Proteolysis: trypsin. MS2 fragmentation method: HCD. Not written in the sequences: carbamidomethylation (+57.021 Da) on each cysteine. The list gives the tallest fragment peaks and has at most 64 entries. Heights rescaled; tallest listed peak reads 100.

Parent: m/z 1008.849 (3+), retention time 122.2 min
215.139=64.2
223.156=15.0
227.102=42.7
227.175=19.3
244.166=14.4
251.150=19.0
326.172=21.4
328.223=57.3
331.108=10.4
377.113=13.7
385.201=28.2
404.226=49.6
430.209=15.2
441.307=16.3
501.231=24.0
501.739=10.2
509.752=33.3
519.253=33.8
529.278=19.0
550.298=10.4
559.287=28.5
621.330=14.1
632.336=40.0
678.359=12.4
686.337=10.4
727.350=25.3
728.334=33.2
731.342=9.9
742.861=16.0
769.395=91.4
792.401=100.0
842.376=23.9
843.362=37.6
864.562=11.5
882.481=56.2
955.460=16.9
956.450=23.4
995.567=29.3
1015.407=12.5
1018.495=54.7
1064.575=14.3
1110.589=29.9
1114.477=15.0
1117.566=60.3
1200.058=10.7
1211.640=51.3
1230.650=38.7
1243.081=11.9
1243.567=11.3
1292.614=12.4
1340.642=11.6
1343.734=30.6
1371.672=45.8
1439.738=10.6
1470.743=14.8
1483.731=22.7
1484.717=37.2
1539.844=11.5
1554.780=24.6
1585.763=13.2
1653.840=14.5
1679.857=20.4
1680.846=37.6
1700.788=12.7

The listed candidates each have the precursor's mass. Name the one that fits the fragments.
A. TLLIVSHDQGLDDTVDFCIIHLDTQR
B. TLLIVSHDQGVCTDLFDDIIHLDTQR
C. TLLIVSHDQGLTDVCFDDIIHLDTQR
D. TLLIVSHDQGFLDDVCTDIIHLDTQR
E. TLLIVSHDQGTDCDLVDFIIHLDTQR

Answer: D

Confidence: 90%
Annotation: 769.40 is y6; 215.14 is b2; 328.22 is b3; 882.48 is y7; 1211.64 is b11; 404.23 is y3; 1371.67 is y11; 632.34 is y5; 519.25 is y4; 1110.59 is y9; 995.57 is y8; 385.20 is y6(2+); 1554.78 is b14; 227.18 is LL internal; 251.15 is IH internal; 441.31 is b4; 223.16 is IH-CO internal; 1470.74 is y12; 1653.84 is b15; 1064.58 is b10; 377.11 is CTD internal; 1585.76 is y13; 1700.79 is y14; 1292.61 is y22(2+); 1243.08 is y21(2+); 1340.64 is y23-NH3(2+); 686.34 is y11(2+)